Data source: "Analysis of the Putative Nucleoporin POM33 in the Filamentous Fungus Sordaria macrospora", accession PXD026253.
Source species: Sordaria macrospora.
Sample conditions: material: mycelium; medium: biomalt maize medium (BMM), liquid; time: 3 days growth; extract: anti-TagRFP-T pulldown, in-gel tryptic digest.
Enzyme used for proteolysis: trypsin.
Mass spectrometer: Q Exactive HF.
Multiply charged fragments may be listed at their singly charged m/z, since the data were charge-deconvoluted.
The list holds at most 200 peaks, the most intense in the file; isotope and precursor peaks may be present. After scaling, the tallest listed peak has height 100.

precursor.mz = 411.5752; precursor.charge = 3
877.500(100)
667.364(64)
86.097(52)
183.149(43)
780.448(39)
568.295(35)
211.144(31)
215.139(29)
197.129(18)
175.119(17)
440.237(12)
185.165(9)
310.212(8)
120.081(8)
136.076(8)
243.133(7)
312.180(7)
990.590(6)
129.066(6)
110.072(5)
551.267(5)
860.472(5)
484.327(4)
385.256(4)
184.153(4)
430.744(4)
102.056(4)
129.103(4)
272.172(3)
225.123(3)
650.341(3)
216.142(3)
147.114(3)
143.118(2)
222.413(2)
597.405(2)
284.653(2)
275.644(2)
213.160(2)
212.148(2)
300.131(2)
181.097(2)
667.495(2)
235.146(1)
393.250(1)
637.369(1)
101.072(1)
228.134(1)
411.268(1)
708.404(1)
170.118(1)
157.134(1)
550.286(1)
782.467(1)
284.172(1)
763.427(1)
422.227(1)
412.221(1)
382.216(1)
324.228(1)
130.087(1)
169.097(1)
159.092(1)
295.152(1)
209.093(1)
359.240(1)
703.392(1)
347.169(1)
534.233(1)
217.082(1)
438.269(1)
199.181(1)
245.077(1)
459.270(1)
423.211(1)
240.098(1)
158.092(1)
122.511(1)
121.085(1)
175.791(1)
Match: EILPLVQQHR
Probability: 99%
Modified residues: none | Elemental formula: C55H93N17O15 | Explained intensity: 84% | Backbone bonds with an ion: 8 of 9 | Source protein: Biotin carboxylase (SMACR_09567, A0A8S8ZG96) | Protein positions: 1259-1268 | Neutral mass: 1231.704 Da
Fragment annotation: 86.097 -> Imm-L/I | 101.072 -> Imm-Q | 102.056 -> a1 | 110.072 -> Imm-H | 158.092 -> y1-NH3 | 175.119 -> y1 | 183.149 -> internal LP-CO | 184.153 -> internal LP-CO+i | 185.165 -> internal LV-CO | 211.144 -> internal LP | 212.148 -> internal LP+i | 213.160 -> internal LV | 215.139 -> a2 | 216.142 -> a2+i | 225.123 -> b2-H2O | 228.134 -> internal VQ | 243.133 -> b2 | 284.653 -> y4^2 | 295.152 -> y2-NH3 | 310.212 -> internal PLV | 312.180 -> y2 | 324.228 -> internal ILP | 382.216 -> y6-NH3^2 | 422.227 -> y3-H2O | 423.211 -> y3-NH3 | 430.744 -> y7-NH3^2 | 438.269 -> internal PLVQ | 440.237 -> y3 | 550.286 -> y4-H2O | 551.267 -> y4-NH3 | 568.295 -> y4 | 650.341 -> y5-NH3 | 667.364 -> y5 | 703.392 -> internal PLVQQH | 763.427 -> y6-NH3 | 780.448 -> y6 | 860.472 -> y7-NH3 | 877.500 -> y7 | 990.590 -> y8